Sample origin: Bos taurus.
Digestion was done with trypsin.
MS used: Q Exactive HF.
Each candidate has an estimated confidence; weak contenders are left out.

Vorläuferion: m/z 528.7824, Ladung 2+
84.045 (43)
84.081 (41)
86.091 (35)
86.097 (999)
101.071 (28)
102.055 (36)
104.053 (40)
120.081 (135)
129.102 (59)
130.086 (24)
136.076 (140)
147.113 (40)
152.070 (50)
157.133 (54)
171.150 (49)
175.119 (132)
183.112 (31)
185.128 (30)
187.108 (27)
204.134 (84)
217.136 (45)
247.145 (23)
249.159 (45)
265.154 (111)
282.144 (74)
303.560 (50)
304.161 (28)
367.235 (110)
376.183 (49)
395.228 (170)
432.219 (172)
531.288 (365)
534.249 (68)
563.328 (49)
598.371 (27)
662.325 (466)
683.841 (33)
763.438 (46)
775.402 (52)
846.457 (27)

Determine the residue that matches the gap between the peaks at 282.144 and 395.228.
The observed gap, 113.084, agrees with the residue mass of leucine or isoleucine (L/I), 113.084.

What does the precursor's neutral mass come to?
The value is 1055.550 Da, the product of (m/z − 1.00728) and 2.

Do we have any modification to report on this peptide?
Yes, record cyclisation to pyroglutamate on the N-terminus.

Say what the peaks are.
ion	m/z
imm L/I	86.097
y5	662.325
y4	531.288
y3	432.219
b4	395.228
y1	175.119
a4	367.235
b3	282.144
AL-CO internal	157.133
a1	84.045
imm M	104.053
imm E	102.055
a2	183.112
AL internal	185.128
y2	304.161
imm Q	101.071
y7	846.457

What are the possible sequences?
(pyro)-QVALMVQER [0.90]

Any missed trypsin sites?
Zero missed sites.

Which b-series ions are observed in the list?
b3 and b4.

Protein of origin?
Alpha-aminoadipic semialdehyde dehydrogenase (ALDH7A1, Q2KJC9), residues 281 to 289.

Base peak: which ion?
Assignment for m/z 86.097: imm L/I, i.e. the immonium ion of leucine or isoleucine.